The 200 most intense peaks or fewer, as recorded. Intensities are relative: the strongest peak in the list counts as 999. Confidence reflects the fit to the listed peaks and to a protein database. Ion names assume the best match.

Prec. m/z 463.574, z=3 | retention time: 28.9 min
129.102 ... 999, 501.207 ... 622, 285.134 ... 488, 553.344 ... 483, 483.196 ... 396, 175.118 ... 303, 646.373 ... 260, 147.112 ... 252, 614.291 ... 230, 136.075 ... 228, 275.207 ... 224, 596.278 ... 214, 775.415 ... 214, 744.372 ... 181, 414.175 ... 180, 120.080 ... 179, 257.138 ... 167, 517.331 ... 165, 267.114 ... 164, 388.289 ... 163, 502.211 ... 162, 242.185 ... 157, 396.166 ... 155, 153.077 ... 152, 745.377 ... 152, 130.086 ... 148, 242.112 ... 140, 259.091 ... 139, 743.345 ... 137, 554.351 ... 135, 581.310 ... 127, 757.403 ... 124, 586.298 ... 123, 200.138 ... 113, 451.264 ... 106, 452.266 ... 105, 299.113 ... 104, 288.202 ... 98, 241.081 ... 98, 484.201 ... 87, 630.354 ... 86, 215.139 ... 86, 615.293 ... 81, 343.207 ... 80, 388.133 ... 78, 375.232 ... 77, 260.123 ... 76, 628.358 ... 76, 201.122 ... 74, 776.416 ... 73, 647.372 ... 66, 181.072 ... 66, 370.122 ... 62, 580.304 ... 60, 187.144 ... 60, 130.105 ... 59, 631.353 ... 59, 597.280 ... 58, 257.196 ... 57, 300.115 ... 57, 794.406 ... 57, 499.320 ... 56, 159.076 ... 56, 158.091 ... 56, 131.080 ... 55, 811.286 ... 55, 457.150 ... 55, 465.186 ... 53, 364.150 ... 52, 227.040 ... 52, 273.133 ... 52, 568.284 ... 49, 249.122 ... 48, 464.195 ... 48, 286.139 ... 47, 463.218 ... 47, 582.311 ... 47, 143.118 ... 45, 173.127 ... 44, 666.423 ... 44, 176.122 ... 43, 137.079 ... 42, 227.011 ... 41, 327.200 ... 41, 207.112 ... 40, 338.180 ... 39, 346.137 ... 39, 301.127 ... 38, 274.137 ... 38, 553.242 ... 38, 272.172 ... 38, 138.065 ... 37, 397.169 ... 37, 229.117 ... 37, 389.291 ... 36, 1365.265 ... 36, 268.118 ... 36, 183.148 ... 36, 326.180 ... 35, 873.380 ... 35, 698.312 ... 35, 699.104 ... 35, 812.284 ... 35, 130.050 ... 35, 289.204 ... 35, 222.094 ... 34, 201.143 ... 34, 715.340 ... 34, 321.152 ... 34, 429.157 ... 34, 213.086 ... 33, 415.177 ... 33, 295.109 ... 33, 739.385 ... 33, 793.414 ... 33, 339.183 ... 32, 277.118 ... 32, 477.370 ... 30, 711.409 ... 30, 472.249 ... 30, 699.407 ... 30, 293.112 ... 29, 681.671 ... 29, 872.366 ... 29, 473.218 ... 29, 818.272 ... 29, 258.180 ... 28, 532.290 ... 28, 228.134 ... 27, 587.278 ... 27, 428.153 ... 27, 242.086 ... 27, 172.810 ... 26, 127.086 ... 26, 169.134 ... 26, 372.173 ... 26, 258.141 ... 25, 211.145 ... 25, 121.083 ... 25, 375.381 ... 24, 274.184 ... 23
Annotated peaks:
ion	m/z
y1	147.112
y2	275.207
y3	388.289
y4	517.331
y5	646.373
y6	775.415
b2	285.134
b3	414.175
b4	501.207
b5	614.291
b6 2+	372.173
b7	872.366
y1-H2O	129.102
y1-NH3	130.086
y2-H2O	257.196
y2-NH3	258.180
y4-H2O	499.320
y5-H2O	628.358
y6-H2O	757.403
b3-H2O	396.166
b4-H2O	483.196
b5-H2O	596.278
a2	257.138
a5	586.298
int SL-CO	173.127
int SL	201.122
int EE-H2O	241.081
int LK	242.185
int FE-CO	249.122
int EE	259.091
int FE	277.118
int FES-H2O	346.137
int FES	364.150
int EEE-H2O	370.122
int EEE	388.133
imm. F	120.080
imm. F 13C	121.083
y1-H2O 13C	130.105
int EE-H2O 13C	242.086
a2 13C	258.141
b2 13C	286.139
y3 13C	389.291
b3-H2O 13C	397.169
b3 13C	415.177
b4-H2O 13C	484.201
b4 13C	502.211
b5-H2O 13C	597.280
b5 13C	615.293
y5 13C	647.372
y6 13C	776.416
Potential peptides:
- HFESLEEELKK (prob. 0.99)
Chemical formula: C62H97N15O21 | Share of listed intensity explained: 55% | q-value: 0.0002 | Protein: Leucine zipper protein 1 (LUZP1, Q86V48) | Protein positions: 304-314 | Species: Homo sapiens | Order taken from the database: H1-F2
Likely interfering peptide: SATLPLPAR, 2+, precursor 463.27. Ions: b2 159.076, y1 175.118, b3 260.123, y3 343.207, y5 553.344, y6 666.423

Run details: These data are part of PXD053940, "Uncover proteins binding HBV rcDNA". This sample is of Homo sapiens origin. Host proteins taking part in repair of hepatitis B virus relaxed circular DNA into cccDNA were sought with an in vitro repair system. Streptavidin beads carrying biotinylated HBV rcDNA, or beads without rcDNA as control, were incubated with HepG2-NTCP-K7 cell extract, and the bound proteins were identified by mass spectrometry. The sample: strain: HepG2-NTCP-K7; material: cell extract; time: 5 min; extract: streptavidin bead pull-down, urea elution. Cleavage enzyme: trypsin. Mass spectrometer: Orbitrap Exploris 480. Fragmentation method: HCD.